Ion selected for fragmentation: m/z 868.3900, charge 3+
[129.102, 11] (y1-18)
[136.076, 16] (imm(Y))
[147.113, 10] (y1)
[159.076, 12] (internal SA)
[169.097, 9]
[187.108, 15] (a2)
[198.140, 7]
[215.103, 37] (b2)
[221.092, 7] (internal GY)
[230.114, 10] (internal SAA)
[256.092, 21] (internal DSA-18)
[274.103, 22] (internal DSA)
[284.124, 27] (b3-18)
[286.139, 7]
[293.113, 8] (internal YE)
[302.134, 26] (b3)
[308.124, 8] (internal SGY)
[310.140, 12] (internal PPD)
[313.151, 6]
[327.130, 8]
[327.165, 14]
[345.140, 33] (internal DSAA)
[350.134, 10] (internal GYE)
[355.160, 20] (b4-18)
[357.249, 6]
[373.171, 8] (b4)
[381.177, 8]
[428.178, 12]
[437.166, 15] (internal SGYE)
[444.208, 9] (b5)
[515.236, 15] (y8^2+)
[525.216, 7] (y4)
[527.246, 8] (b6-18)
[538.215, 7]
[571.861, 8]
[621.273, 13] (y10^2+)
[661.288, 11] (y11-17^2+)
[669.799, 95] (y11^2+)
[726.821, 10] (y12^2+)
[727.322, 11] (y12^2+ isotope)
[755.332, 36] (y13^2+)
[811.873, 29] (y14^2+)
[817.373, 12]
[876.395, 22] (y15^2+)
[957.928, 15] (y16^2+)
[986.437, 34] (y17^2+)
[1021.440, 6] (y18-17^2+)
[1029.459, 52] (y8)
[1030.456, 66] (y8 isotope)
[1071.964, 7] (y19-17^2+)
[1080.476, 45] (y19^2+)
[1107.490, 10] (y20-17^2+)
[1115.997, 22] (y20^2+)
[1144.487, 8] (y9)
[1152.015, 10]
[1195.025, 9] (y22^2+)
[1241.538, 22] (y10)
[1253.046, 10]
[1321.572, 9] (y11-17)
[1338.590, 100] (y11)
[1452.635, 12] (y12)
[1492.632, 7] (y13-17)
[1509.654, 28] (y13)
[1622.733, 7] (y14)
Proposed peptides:
1. VDSAATSGYEIGNPPDYRGQSC(+57.02)MK (prob. 99%)
PTMs: carbamidomethylation on C22
Elemental formula: C108H167N31O40S2
Calculated mass: 2602.1428 Da
Share of listed intensity explained: 90%
Bonds covered: 16 of 23
Source protein: Low molecular weight phosphotyrosine protein phosphatase (ACP1, P24666)
Residues: 42-65
Taxon: Homo sapiens

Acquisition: Source organism: Homo sapiens. Conditions of this sample: strain: HEK293; material: cells; extract: total proteome; method: SILAC labelling; fraction: 08. The proteins were cleaved with trypsin. The data were collected using HCD fragmentation.